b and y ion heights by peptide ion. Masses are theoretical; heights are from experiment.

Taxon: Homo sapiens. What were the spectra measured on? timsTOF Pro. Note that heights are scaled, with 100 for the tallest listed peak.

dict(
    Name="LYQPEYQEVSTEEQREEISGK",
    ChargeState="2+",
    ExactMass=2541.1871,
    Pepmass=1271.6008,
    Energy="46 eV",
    mz=[291.166, 794.372, 922.430, 1150.542, 1204.580, 1392.660, 1491.729],
    height=[100, 13, 29, 52, 12, 12, 28],
    ion=["y3", "b6", "b7", "b9", "y10", "y12", "y13"]
)

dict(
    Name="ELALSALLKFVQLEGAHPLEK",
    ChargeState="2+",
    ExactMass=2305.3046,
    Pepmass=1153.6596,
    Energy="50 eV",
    mz=[243.134, 314.171, 427.255, 486.292, 623.351, 694.388, 811.492],
    height=[84, 99, 100, 96, 55, 97, 14],
    ion=["b2", "b3", "b4", "y4", "y5", "y6", "b8"]
)

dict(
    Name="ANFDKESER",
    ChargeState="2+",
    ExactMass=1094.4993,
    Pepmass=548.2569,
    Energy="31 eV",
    mz=[304.162, 333.156, 391.194, 448.183, 520.236, 576.278, 648.331, 705.320, 763.358, 792.352, 910.427, 921.395, 1024.469],
    height=[11, 12, 30, 9, 100, 14, 52, 8, 47, 13, 29, 13, 18],
    ion=["y2", "b3", "y3", "b4", "y4", "b5", "y5", "b6", "y6", "b7", "y7", "b8", "y8"]
)

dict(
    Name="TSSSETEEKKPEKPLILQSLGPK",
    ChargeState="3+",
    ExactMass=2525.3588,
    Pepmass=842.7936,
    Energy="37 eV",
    mz=[363.151, 414.271, 501.303, 533.337, 593.241, 597.384, 710.432, 731.357, 742.446, 774.480, 779.883, 1065.667, 1082.615],
    height=[81, 41, 72, 40, 19, 87, 100, 38, 56, 18, 79, 46, 60],
    ion=["b4", "y4", "y5", "y10^2", "b6", "y11^2", "y13^2", "b13^2", "y7", "y14^2", "b14^2", "y10", "y19^2"]
)

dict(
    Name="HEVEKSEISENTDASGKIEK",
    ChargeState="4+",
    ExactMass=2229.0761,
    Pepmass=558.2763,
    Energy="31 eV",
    mz=[267.109, 276.155, 366.177, 366.716, 389.239, 420.198, 474.753, 476.740, 495.220, 517.334, 520.256, 574.356, 584.778, 596.296, 623.315, 641.799, 661.388, 692.323, 732.425, 804.392, 839.389, 847.452, 868.439, 921.429, 948.500, 952.473, 1042.493, 1062.543, 1278.617],
    height=[45, 10, 60, 39, 67, 100, 46, 45, 35, 16, 28, 16, 16, 17, 17, 40, 75, 27, 54, 15, 70, 55, 47, 21, 16, 8, 22, 8, 20],
    ion=["b2", "y2", "b3", "y7^2", "y3", "b7^2", "y9^2", "b8^2", "b4", "y4", "b9^2", "y5", "b10^2", "y11^2", "b5", "b11^2", "y6", "b12^2", "y7", "y15^2", "b7", "y8", "y16^2", "b17^2", "y9", "b8", "b19^2", "y10", "y12"]
)

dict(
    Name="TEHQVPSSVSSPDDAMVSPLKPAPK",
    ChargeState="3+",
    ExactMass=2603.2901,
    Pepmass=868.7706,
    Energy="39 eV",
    mz=[496.215, 595.283, 692.336, 733.390, 733.823, 750.487, 769.342, 779.368, 834.862, 837.519, 869.956, 936.588, 1005.514, 1052.501, 1139.533],
    height=[59, 76, 74, 19, 53, 75, 37, 37, 81, 31, 94, 34, 85, 15, 100],
    ion=["b4", "b5", "b6", "y14^2", "b14^2", "y7", "b15^2", "b7", "b16^2", "y8", "y17^2", "y9", "y20^2", "b10", "b11"]
)

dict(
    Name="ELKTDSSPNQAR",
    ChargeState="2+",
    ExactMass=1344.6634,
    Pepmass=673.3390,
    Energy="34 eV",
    mz=[243.134, 246.156, 371.229, 374.215, 472.277, 488.258, 585.310, 587.304, 672.342, 674.336, 759.374, 761.368, 874.401, 975.449, 1103.544],
    height=[20, 50, 63, 38, 28, 25, 100, 35, 65, 52, 29, 54, 55, 67, 22],
    ion=["b2", "y2", "b3", "y3", "b4", "y4", "y5", "b5", "y6", "b6", "y7", "b7", "y8", "y9", "y10"]
)